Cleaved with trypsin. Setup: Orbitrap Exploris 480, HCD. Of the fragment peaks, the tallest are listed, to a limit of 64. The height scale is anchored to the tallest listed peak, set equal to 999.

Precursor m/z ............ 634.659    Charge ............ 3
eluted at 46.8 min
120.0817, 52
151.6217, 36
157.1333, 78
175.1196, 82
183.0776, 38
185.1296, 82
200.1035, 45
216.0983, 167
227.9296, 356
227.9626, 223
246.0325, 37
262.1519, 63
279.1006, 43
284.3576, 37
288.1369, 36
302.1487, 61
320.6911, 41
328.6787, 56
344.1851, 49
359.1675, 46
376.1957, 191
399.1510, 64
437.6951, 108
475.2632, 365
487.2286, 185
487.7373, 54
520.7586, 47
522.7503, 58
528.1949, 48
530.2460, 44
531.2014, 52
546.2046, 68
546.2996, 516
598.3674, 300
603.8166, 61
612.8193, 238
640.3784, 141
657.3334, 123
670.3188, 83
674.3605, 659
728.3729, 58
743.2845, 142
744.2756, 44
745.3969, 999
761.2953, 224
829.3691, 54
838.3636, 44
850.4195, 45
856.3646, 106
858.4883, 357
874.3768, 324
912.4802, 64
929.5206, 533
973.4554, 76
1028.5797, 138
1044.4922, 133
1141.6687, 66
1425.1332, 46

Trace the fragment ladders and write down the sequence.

The precursor has m/z 634.659 and charge 3+, which gives a neutral mass of 1900.955 Da.

y ladder, read from the C-terminal end, beginning with water plus a proton (19.018):
y1 175.1196: +156.1018 = R
y2 262.1519: +87.0323 = S
y3 376.1957: +114.0438 = N
y4 475.2632: +99.0675 = V
y5 546.2996: +71.0364 = A
y6 674.3605: +128.0609 = Q
y7 745.3969: +71.0364 = A
y8 858.4883: +113.0914 = L/I
y9 929.5206: +71.0323 = A
y10 1028.5797: +99.0591 = V
y11 1141.6687: +113.0890 = L/I
MH+ exceeds the last y ion by 760.29, corresponding to a gap, not read here

b ladder (N-terminus first), start = proton (1.007):
b2 216.0983: +215.0910 = a gap consistent with N + T, or Q + S
b? 531.2014: +315.1031 = a gap consistent with E + W
b? 761.2953: +230.0939 = a gap consistent with E + T, or M + V
b? 874.3768: +113.0815 = L/I
b? 973.4554: +99.0786 = V
b? 1044.4922: +71.0368 = A

Combined: <215.0910><315.1031><230.0939>LVALAQAVNSR. These steps give only the mass of each gap. L = Leu or Ile.

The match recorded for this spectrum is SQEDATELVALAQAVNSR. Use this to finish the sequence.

SQ weighs 215.091, for the gap of 215.0910.
EDA weighs 315.107, for the gap of 315.1031.
TE weighs 230.090, for the gap of 230.0939.
Whole peptide: calculated 1900.949 Da, measured 1900.955.

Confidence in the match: high
What each peak is: 175.1196 (y1), 262.1519 (y2), 376.1957 (y3), 475.2632 (y4), 546.2996 (y5), 674.3605 (y6), 745.3969 (y7), 858.4883 (y8), 929.5206 (y9), 1028.5797 (y10), 1141.6687 (y11), 216.0983 (b2), 531.2014 (b5), 761.2953 (b7), 874.3768 (b8), 973.4554 (b9), 1044.4922 (b10), 359.1675 (y3-NH3), 657.3334 (y6-NH3), 328.6787 (y6-H2O^2), 728.3729 (y7-NH3), 912.4802 (y9-NH3), 743.2845 (b7-H2O), 744.2756 (b7-NH3), 856.3646 (b8-H2O), 157.1333 (int AL-CO), 185.1296 (int AL), 200.1035 (int AQ), 344.1851 (int TEL)